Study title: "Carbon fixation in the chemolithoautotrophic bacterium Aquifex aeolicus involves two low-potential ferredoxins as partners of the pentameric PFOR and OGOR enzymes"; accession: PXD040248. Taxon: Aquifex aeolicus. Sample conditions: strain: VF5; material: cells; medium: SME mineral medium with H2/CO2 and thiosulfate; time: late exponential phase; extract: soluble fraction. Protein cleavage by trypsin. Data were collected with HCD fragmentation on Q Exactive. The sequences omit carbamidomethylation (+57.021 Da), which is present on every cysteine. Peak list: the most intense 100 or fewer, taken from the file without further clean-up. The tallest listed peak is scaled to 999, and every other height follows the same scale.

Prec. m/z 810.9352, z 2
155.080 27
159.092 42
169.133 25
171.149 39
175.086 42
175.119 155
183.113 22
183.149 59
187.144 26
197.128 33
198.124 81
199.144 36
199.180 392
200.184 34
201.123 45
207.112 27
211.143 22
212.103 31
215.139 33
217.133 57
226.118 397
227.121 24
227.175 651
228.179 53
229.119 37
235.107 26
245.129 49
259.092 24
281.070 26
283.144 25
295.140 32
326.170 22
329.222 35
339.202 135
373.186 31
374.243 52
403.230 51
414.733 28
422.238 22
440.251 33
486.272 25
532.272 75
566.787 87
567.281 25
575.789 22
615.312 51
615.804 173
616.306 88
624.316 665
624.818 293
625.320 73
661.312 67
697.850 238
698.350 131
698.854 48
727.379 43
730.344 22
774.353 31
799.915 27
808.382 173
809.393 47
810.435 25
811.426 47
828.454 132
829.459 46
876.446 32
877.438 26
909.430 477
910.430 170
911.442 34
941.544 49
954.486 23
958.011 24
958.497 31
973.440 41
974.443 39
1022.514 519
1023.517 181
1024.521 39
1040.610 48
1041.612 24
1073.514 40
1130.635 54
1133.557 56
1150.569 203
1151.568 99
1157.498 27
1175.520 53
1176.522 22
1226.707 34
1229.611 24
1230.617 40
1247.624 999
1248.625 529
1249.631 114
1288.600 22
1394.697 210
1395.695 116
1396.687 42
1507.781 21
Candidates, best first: {"ILFPQLTFEEIDR": "99%"}
Mods: none | Monoisotopic mass: 1619.8559 Da | Bond coverage: 11 of 12 | Taxon: Aquifex aeolicus | Residues the ladder does not order: I11-D12
Ions assigned: y1 (175.119) | internal LT-CO (187.144) | internal LT-H2O (197.128) | internal PQ-CO (198.124) | a2 (199.180) | a2 iso1 (200.184) | internal ID-CO (201.123) | internal LT (215.139) | internal FP-CO (217.133) | internal PQ (226.118) | internal PQ iso1 (227.121) | b2 (227.175) | b2 iso1 (228.179) | internal ID (229.119) | internal FP (245.129) | internal EE (259.092) | internal PQL (339.202) | internal FPQ (373.186) | b3 (374.243) | y3 (403.230) | internal PQLT (440.251) | internal LFPQ (486.272) | y4 (532.272) | y9-H2O 2+ (566.787) | y9-NH3 2+ (567.281) | y9 2+ (575.789) | y10-H2O 2+ (615.312) | y10-NH3 2+ (615.804) | y10-NH3 2+ iso1 (616.306) | y10 2+ (624.316) | y10 2+ iso1 (624.818) | y10 2+ iso2 (625.320) | y5 (661.312) | y11 2+ (697.850) | y11 2+ iso1 (698.350) | y11 2+ iso2 (698.854) | y6 (808.382) | y6 iso1 (809.393) | y7 (909.430) | y7 iso1 (910.430) | y8 (1022.514) | y8 iso1 (1023.517) | y8 iso2 (1024.521) | y9 (1150.569) | y9 iso1 (1151.568) | y10-H2O (1229.611) | y10 (1247.624) | y10 iso1 (1248.625) | y10 iso2 (1249.631) | y11 (1394.697) | y11 iso1 (1395.695) | y11 iso2 (1396.687) | y12 (1507.781)